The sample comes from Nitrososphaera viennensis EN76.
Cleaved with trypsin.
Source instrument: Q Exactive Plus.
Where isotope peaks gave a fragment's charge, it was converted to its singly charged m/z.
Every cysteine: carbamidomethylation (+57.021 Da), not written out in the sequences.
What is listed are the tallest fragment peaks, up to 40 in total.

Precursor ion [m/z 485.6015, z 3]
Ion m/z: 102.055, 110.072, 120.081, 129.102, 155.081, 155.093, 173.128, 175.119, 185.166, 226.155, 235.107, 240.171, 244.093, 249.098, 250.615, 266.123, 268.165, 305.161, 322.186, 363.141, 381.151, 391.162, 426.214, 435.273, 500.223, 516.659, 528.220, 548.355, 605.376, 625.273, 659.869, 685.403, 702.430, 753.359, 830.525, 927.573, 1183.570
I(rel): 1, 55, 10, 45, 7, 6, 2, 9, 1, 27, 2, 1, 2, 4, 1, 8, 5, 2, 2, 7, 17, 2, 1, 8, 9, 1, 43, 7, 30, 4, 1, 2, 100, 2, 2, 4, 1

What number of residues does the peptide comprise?
Residues: 12.

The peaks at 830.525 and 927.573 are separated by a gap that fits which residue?
The gap equals 97.048 and corresponds to proline (P), which has a residue mass of 97.053.

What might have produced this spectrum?
#1 HQDFPKPGILFR | 0.99

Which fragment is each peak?
  175.119 y(1)
  322.186 y(2)
  435.273 y(3)
  548.355 y(4)
  605.376 y(5)
  702.430 y(6)
  830.525 y(7)
  927.573 y(8)
  266.123 b(2)
  381.151 b(3)
  528.220 b(4)
  625.273 b(5)
  753.359 b(6)
  305.161 y(2)-17
  685.403 y(6)-17
  249.098 b(2)-17
  363.141 b(3)-18
  500.223 a(4)
  155.081 int(PG)
  226.155 int(PK)
  244.093 int(QD)
  268.165 int(PGI)
  391.162 int(QDF)
  110.072 immonium H
  120.081 immonium F

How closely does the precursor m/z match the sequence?
The m/z should be 485.6016 in theory, so the error is -0.2 ppm.